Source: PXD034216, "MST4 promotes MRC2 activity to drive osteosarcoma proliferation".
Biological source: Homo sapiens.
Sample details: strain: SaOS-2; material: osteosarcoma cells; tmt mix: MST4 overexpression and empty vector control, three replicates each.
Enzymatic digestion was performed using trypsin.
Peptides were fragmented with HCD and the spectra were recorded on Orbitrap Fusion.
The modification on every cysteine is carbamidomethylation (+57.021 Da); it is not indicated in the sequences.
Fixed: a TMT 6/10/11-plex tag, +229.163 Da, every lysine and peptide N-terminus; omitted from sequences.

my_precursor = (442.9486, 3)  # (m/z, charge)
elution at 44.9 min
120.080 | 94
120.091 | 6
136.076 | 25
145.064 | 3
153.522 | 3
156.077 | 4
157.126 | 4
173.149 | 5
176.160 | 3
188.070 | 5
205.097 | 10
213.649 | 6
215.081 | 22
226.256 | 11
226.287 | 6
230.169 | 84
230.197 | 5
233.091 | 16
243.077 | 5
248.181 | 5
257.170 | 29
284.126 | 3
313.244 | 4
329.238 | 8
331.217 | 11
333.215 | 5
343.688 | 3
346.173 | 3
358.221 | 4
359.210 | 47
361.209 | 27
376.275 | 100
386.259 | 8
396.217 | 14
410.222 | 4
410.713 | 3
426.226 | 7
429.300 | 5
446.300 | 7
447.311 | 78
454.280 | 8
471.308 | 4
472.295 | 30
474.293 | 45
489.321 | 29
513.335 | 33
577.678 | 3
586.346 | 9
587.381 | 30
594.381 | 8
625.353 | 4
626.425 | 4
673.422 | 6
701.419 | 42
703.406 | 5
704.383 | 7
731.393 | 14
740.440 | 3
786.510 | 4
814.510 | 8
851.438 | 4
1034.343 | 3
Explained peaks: 230.169 tag ion | 257.170 y2^2+ | 333.215 a1 | 361.209 b1 | 376.275 y1 | 446.300 a2 | 474.293 b2 | 513.335 y2 | 587.381 b3 | 626.425 y3 | 673.422 a4 | 701.419 b4 | 786.510 a5 | 814.510 b5
Best candidate: MLLNLHK - very strong
Precursor error: -1.5 ppm
Intensity explained: 42%
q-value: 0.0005
Species: Homo sapiens